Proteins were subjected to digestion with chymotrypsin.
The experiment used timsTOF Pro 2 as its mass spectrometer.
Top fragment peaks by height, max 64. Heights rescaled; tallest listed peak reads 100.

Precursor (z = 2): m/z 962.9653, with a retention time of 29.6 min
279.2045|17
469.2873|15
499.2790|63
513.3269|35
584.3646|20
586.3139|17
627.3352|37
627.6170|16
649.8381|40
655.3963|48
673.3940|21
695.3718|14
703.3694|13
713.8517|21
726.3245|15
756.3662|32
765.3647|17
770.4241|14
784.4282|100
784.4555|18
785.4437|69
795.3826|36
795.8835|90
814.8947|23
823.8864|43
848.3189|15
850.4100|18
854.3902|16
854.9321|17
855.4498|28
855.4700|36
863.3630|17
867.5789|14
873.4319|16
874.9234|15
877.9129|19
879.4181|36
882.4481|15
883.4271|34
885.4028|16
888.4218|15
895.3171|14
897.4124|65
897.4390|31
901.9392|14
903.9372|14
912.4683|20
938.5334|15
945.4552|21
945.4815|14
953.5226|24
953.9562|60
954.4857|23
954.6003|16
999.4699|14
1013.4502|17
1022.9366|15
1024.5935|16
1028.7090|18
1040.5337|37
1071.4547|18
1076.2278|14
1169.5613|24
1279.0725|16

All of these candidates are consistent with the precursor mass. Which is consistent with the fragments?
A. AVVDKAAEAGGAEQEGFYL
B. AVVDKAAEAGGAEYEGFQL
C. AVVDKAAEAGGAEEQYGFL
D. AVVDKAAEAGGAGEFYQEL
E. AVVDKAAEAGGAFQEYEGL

C, AVVDKAAEAGGAEEQYGFL. Matched b and y ions stand at 12 for A, 11 for B, 16 for C, 9 for D and 9 for E.

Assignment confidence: 0.99
Marked peaks: y5 (627.34) | b14^2 (649.84) | b7 (655.40) | b15^2 (713.85) | y6 (756.37) | b8 (784.43) | b8 M+1 (785.44) | b16^2 (795.38) | b17-H2O^2 (814.89) | b17^2 (823.89) | b9 (855.45) | y17^2 (877.91) | y7 (885.40) | b18-H2O^2 (888.42) | b18^2 (897.41) | b10 (912.47) | p-H2O^2 (953.96) | p-NH3^2 (954.49) | y9 (1013.45) | b12 (1040.53) | b13 (1169.56)